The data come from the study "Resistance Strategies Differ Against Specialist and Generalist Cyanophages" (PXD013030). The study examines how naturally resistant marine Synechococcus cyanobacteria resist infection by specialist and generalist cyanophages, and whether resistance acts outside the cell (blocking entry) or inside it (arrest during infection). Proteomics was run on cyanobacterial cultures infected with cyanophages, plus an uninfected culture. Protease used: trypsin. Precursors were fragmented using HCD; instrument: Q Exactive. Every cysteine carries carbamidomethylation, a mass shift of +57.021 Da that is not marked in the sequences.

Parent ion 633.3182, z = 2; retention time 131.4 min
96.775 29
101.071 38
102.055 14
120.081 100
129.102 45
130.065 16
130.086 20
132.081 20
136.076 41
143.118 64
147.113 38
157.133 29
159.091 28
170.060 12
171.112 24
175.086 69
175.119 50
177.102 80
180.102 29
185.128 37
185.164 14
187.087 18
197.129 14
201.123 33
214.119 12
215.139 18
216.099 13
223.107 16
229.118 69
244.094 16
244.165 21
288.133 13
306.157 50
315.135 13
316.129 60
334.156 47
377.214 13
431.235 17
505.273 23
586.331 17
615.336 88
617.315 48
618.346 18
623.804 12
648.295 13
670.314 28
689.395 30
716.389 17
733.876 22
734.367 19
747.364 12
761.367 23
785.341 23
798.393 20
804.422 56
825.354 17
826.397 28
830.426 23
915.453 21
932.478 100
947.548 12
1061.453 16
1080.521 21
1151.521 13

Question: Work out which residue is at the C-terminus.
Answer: That is arginine (R).

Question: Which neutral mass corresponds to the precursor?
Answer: Mass (neutral) 1264.622 Da, computed as (m/z − 1.00728) × 2.

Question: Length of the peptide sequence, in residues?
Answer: Its length is 10 residues.

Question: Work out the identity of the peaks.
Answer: 101.071 [Imm-Q], 120.081 [Imm-F], 159.091 [Imm-W], 175.119 [y1], 306.157 [a2], 334.156 [b2], 377.214 [y3], 505.273 [y4], 689.395 [y6], 761.367 [b6], 804.422 [y7], 915.453 [y8-NH3], 932.478 [y8]

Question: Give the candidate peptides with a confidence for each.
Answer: FWQDALQTTR, confident, 99%

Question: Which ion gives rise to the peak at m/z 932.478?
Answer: At m/z 932.478 the ion is y8, which denotes the last 8 residues (QDALQTTR), charge 1+.

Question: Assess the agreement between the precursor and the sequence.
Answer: The m/z should be 633.3173 in theory, so the error is +1.4 ppm.